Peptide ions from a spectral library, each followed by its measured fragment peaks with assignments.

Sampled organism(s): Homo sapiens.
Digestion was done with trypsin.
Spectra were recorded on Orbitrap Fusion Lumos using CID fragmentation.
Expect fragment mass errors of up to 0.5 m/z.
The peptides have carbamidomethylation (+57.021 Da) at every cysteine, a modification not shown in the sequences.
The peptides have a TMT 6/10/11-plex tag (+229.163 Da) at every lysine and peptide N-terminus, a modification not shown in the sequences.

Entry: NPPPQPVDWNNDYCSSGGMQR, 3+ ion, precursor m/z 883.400
303.23  8 = y2
344.26  71 = b1
345.24  9
431.05  7 = b6²⁺
434.17  8 = y3
480.51  8 = b7²⁺
491.33  15 = y4
537.95  9 = b8²⁺
548.36  36 = y5
549.33  10 = y5 M+1
612.35  6
631.19  15
635.34  22 = y6
636.35  8 = y6 M+1
686.37  6
695.05  9 = y12²⁺
722.41  39 = y7
723.40  15 = y7 M+1
745.26  16 = b11²⁺
763.52  100 = b5
764.50  43 = b5 M+1
779.58  9
788.18  21 = y13²⁺
794.18  9
841.57  7
845.71  25 = y14²⁺
847.55  10
851.15  12
852.07  18
864.47  7 = y8-H2O
865.61  19
866.52  13
872.08  28
935.30  24
943.73  69 = y16²⁺
944.41  11
959.65  30 = b7
960.62  19 = b7 M+1
964.37  8
1045.50  20 = y9
1046.60  14 = y9 M+1
1074.70  21 = b8
1075.71  18 = b8 M+1
1108.57  6
1144.96  11
1153.59  41
1160.57  15 = y10
1161.52  12 = y10 M+1
1174.02  6
1238.18  6
1260.70  17 = b9
1261.73  19
1274.58  14 = y11
1275.57  18
1388.60  11 = y12
1389.64  11 = y12 M+1
1423.76  6
1424.71  6
1583.79  7
1584.79  10
1689.76  6 = y14
1690.73  9
1740.79  7
1872.91  6
Probability correct: 99%

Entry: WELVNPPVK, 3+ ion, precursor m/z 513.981
286.82  5 = y3²⁺
326.34  1
335.33  100 = y4²⁺
375.35  2
376.35  4 = y1
379.34  6 = b4²⁺
383.87  2
392.40  20 = y5²⁺
413.88  1
436.43  4 = b5²⁺
462.41  10
475.41  3 = y2
476.34  2
484.96  5 = b6²⁺
496.19  6
499.10  2
502.36  2
505.20  1
572.49  24 = y3
573.47  2 = y3 M+1
658.47  6 = b3
669.52  10 = y4
739.54  1
757.53  18 = b4
758.52  2 = b4 M+1
783.55  1 = y5
826.57  2
854.53  2
871.55  40 = b5
872.52  7 = b5 M+1
Probability correct: 99%